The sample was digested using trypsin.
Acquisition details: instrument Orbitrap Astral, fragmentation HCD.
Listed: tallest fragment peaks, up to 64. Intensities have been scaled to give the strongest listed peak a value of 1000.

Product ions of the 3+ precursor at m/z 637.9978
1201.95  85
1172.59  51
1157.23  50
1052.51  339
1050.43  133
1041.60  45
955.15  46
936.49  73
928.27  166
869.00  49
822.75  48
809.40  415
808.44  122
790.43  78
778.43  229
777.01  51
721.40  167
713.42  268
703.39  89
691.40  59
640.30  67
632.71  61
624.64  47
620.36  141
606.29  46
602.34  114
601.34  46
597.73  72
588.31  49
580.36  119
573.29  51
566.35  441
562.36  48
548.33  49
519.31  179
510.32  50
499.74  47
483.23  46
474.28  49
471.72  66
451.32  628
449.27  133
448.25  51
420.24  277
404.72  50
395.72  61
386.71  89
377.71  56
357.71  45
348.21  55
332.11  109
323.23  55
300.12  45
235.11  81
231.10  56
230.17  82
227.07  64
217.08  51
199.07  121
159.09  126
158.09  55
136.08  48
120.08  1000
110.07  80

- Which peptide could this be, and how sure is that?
  (tmtpro)-DVTTSEDFFDK(tmtpro) (prob. 0.99)

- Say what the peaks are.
  120.08 [imm. F], 199.07 [int. SE-18], 217.08 [int. SE], 332.11 [int. SED], 348.21 [y3-18^2+], 420.24 [b1], 451.32 [y1], 519.31 [b2], 548.33 [y2-18], 566.35 [y2], 602.34 [b3-18], 620.36 [b3], 703.39 [b4-18], 713.42 [y3], 721.40 [b4], 808.44 [b5], 1052.51 [b7]

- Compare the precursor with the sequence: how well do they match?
  m/z calculated: 637.9992. Resulting error: -2.2 ppm.

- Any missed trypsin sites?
  No.

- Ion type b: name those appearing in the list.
  b1, b2, b3, b4, b5 and b7.

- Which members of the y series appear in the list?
  y1, y2 and y3.